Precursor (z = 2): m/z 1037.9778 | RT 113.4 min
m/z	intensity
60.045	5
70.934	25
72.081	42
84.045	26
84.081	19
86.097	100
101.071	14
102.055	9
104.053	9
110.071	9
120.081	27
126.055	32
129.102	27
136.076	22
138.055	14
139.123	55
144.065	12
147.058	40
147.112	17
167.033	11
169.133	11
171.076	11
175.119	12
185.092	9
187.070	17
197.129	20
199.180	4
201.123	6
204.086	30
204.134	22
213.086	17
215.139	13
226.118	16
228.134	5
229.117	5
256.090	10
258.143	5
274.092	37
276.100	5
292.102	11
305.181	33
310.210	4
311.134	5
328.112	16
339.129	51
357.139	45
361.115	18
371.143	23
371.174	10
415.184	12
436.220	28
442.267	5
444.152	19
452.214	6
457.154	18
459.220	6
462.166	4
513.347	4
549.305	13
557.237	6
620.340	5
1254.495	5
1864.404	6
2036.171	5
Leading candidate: ADC[+71.0371]TITMADSDFLALMTGK - 99%
Mods: propionamide on C3
Monoisotopic mass: 2073.9421 Da
Precursor mass error: -0.5 ppm
Intensity explained: 33%
Backbone bonds with an ion: 9 of 18
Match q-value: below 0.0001
Species: Homo sapiens
Measured neutral mass: 2073.941 Da
Order not shown by the fragments: A1-D2, I5-L13
Fragment assignments:
imm(S) 60.045
imm(K-NH3) 84.081
imm(L/I) 86.097
imm(M) 104.053
imm(F) 120.081
y(1)-H2O 129.102
y(1) 147.112
b(2) 187.070
y(2) 204.134
y(3) 305.181
b(3) 361.115
y(4) 436.220
b(4)-H2O 444.152
b(4) 462.166
y(5) 549.305
b(5)-H2O 557.237
y(6) 620.340

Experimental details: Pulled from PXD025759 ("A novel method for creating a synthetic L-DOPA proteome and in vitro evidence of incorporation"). Sample from Homo sapiens. Sample details: strain: SH-SY5Y; material: cell lysate tryptic digest (pooled, untreated cells); treatment: none (unconverted control digest); dose: none. Proteolytic enzyme: trypsin. Acquisition was done on Q Exactive.